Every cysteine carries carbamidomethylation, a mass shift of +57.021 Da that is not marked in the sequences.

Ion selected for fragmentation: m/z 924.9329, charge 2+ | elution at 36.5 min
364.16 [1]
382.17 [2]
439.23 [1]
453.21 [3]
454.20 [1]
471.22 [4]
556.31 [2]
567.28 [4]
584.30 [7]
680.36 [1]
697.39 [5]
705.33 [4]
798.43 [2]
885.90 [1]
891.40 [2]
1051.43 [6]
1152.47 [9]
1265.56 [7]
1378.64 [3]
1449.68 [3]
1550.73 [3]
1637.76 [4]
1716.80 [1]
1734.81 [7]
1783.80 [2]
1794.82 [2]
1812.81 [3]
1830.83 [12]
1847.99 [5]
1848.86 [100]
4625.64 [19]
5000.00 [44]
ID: NPSTALLTCGEHEYTR
Confidence: secure
Elemental formula: C77H121N23O28S
Monoisotopic mass: 1847.8472 Da
Explained intensity: 67%
Precursor neutral mass: 1847.851 Da
Stretches of unproven order: G10-E11, H12-E13, Y14-R16
Identified fragments: b4-H2O 382.17, y3 439.23, b5-H2O 453.21, b5-NH3 454.20, b5 471.22, a6 556.31, b6-NH3 567.28, b6 584.30, b7-NH3 680.36, b7 697.39, y5 705.33, b8 798.43, y7 891.40, y8 1051.43, y9 1152.47, y10 1265.56, y11 1378.64, y12 1449.68, y13 1550.73, y14 1637.76, y15-H2O 1716.80, y15 1734.81, prec 1848.86

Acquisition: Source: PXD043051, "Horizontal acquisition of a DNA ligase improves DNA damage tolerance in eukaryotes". Organism: Adineta vaga. Soluble protein extraction by Dounce lysis, dialysis, FASP tryptic digestion, nanoUHPLC (C18 25 cm) on timsTOF Pro (Bruker) nanoLC-MS/MS. Sample details: material: whole animal soluble protein extract. Proteins were cut into peptides with trypsin. Instrument used: timsTOF Pro.